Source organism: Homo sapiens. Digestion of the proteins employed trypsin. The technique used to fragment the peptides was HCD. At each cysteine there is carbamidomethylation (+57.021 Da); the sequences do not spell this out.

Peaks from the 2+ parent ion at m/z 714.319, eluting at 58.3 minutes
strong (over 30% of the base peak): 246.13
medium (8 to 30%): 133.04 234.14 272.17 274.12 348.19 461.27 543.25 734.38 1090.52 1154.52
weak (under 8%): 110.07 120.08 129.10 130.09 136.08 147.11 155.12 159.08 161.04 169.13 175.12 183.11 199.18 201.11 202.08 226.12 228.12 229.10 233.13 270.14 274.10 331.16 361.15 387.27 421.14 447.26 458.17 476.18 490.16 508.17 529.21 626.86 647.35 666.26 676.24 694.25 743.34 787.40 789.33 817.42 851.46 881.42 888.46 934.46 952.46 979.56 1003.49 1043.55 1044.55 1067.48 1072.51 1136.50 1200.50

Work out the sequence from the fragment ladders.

Precursor m/z = 714.319, charge = 2+, neutral mass = 1426.623 Da.

With water plus a proton (19.018) as the starting point, the y ladder from the C-terminus reads:
y1 147.11: +128.09 = K
y2 234.14: +87.03 = S
y3 348.19: +114.05 = N
y4 461.27: +113.08 = L/I
y5 647.35: +186.08 = W
y6 734.38: +87.03 = S
y7 881.42: +147.04 = M(+15.99)
y8 952.46: +71.04 = A
y9 1067.48: +115.02 = D
y10 1154.52: +87.04 = S
Delta (MH+ - last y): 273.11 = possibly C(+57.02) + L/I, or S + W (order not shown)

b series | from N-terminus | start H+ (1.007):
b2 274.12: +273.11 = possibly C(+57.02) + L/I, or S + W (order not shown)
b3 361.15: +87.03 = S
b4 476.18: +115.03 = D
b6 694.25: +218.07 = possibly A + M(+15.99), or M + S (order not shown)

Combined: <gap 273.11>SDAM(ox)SWLNSK. These steps give only the mass of each gap. I and L are not distinguished.

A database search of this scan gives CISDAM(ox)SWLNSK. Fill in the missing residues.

The gap of 273.11 is C(cam)I, calculated 273.115.
Calculated mass 1426.622 Da; observed 1426.623 Da.

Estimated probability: 0.99
Identified fragments:
147.11,y1 +K
234.14,y2 +S
348.19,y3 +N
461.27,y4 +L
647.35,y5 +W
734.38,y6 +S
881.42,y7 +M(ox)
952.46,y8 +A
1067.48,y9 +D
1154.52,y10 +S
274.12,b2 +CI
361.15,b3 +S
476.18,b4 +D
694.25,b6 +AM(ox)
129.10,y1-18
130.09,y1-17
331.16,y3-17
817.42,y7-64
888.46,y8-64
1003.49,y9-64
1090.52,y10-64
1136.50,y10-18
458.17,b4-18
529.21,b5-18
676.24,b6-18
133.04,a1
246.13,a2
666.26,a6
202.08,int NS
274.10,int SDA
421.14,int SDAM(ox)